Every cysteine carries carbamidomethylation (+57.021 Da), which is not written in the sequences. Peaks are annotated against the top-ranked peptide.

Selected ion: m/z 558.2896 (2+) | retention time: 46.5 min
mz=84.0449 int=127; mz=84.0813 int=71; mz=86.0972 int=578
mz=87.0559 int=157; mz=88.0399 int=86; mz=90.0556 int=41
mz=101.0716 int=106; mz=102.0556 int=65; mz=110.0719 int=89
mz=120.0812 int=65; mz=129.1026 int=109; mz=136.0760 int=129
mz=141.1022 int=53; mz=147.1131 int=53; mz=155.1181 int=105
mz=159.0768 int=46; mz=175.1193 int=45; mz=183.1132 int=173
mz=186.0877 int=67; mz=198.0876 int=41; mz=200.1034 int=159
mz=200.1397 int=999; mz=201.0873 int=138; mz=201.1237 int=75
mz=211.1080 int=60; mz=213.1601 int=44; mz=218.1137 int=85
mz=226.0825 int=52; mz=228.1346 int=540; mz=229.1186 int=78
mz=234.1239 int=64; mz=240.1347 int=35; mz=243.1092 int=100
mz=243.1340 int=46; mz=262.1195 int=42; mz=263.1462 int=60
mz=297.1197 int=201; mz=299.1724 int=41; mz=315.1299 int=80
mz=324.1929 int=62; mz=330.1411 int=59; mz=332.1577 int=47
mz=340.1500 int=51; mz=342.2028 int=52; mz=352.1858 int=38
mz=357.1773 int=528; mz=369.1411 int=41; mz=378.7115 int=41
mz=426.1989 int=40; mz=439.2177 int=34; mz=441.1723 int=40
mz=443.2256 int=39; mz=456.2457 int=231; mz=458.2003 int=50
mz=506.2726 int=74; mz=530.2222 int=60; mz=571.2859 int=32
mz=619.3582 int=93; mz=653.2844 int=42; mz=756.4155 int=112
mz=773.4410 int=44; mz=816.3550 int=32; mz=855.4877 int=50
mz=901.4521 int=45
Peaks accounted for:
| m/z | ion |
|---|---|
| 90.0556 | y1 |
| 218.1137 | y2 |
| 332.1577 | y3 |
| 228.1346 | b2 |
| 357.1773 | b3 |
| 456.2457 | b4 |
| 200.1034 | y2-H2O |
| 201.0873 | y2-NH3 |
| 315.1299 | y3-NH3 |
| 530.2222 | y6-NH3 |
| 211.1080 | b2-NH3 |
| 340.1500 | b3-NH3 |
| 439.2177 | b4-NH3 |
| 87.0559 | a1 |
| 200.1397 | a2 |
| 159.0768 | int SA |
| 186.0877 | int AN |
| 201.1237 | int EV-CO |
| 213.1601 | int VL |
| 229.1186 | int EV |
| 243.1092 | int NQ |
| 243.1340 | int IE |
| 324.1929 | int IEV-H2O |
| 330.1411 | int GSAN |
| 342.2028 | int IEV |
| 84.0449 | imm. E-H2O |
| 86.0972 | imm. L/I |
| 101.0716 | imm. Q |
| 102.0556 | imm. E |
Likeliest peptide: NIEVLGSANQA
ID confidence: 0.99
Formula: C46H78N14O18 | Theoretical neutral mass: 1114.5619 Da | Precursor mass error: +2.5 ppm | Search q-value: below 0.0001 | Observed mass: 1114.565 Da
Likely interfering peptide: NFVHISFPR/2 at m/z 558.80, with y1 175.1193, b2 262.1195, y4 506.2726, y5 619.3582, y6 756.4155, y7 855.4877

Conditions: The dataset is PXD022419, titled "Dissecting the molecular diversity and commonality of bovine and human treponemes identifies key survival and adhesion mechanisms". Experimental condition: organism: Treponema phagedenis; material: cell pellet. The protease here was trypsin. The instrument was Q Exactive.